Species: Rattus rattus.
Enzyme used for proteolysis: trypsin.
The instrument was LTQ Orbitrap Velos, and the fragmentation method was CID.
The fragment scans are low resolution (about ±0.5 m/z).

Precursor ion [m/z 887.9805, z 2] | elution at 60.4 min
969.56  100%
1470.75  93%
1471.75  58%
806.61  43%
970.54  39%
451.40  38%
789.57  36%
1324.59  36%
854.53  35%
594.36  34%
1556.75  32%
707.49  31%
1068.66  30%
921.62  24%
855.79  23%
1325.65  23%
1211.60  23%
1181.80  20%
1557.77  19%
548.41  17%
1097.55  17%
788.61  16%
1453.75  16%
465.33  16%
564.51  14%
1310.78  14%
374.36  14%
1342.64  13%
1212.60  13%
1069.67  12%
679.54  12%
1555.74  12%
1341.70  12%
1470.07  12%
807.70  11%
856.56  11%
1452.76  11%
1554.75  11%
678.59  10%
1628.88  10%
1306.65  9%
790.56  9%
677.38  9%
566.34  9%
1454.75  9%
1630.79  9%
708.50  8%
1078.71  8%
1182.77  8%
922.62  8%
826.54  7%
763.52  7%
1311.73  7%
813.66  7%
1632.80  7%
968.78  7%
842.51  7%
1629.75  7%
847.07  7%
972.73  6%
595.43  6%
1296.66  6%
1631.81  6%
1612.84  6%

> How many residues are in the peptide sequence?
Number of residues: 9.

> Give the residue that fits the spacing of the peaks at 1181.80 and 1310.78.
Measured gap 128.98 versus residue mass 129.04: a match to glutamate (E).

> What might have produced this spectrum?
[iTRAQ8plex]-C[Carbamidomethyl]ELFDQNLK[iTRAQ8plex] (99%)

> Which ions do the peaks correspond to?
y1 (451.40); b1 (465.33); y2 (564.51); a2 (566.34); b2 (594.36); b2 M+1 (595.43); y3 (678.59); a3 (679.54); b3 (707.49); b3 M+1 (708.50); y4-H2O (788.61); y4-NH3 (789.57); y4-NH3 M+1 (790.56); y4 (806.61); y4 M+1 (807.70); a4 (826.54); b4 (854.53); y5 (921.62); y5 M+1 (922.62); b5 (969.56); b5 M+1 (970.54); y6 (1068.66); y6 M+1 (1069.67); b6 (1097.55); y7 (1181.80); y7 M+1 (1182.77); b7 (1211.60); b7 M+1 (1212.60); a8 (1296.66); b8-H2O (1306.65); y8 (1310.78); y8 M+1 (1311.73); b8 (1324.59); b8 M+1 (1325.65)

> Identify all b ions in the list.
b1, b2, b3, b4, b5, b6, b7 and b8.

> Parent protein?
Trafficking protein particle complex subunit 4 (Trappc4, Q69BT7, Rattus norvegicus), residues 195 to 203.

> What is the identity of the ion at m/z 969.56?
The ion b5 gives the peak at m/z 969.56; it corresponds to the first 5 residues (CELFD), charge 1+.

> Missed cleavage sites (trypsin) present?
There are none.